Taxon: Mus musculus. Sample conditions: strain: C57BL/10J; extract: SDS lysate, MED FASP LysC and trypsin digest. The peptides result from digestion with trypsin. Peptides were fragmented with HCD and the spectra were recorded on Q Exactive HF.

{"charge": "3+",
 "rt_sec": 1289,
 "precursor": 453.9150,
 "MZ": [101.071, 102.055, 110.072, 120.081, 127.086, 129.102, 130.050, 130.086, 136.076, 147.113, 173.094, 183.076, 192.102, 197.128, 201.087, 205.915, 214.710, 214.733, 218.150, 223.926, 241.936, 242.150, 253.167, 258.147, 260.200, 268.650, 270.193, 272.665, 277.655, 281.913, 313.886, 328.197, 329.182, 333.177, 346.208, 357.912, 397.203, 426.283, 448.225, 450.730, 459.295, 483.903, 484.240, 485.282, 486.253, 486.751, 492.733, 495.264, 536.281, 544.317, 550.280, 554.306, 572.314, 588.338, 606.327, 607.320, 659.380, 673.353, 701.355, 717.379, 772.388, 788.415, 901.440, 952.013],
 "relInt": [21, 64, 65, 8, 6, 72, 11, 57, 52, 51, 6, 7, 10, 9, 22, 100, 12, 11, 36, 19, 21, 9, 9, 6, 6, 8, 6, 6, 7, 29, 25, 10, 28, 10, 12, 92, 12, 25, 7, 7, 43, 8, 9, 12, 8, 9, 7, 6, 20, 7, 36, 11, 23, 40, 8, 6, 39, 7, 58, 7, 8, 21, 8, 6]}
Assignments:
ion	m/z
imm. Q	101.071
imm. E	102.055
b2-NH3^2+	127.086
y1-H2O	129.102
y1-NH3	130.086
y1	147.113
y2	218.150
b2-NH3	253.167
b2	270.193
b5-H2O^2+	277.655
y3-H2O	328.197
y3-NH3	329.182
y3	346.208
y4	459.295
b4	485.282
a5	544.317
b5-H2O	554.306
b5	572.314
y5	588.338
b11^2+	607.320
y6	659.380
b6	701.355
b7	772.388
y7	788.415
b8	901.440
Rank 1: LRQSSEAEIQAK - 99%
PTMs: none
Monoisotopic mass: 1358.7154 Da
Error: +5.7 ppm
Cleavages seen: 9 of 11
Taxon: Mus musculus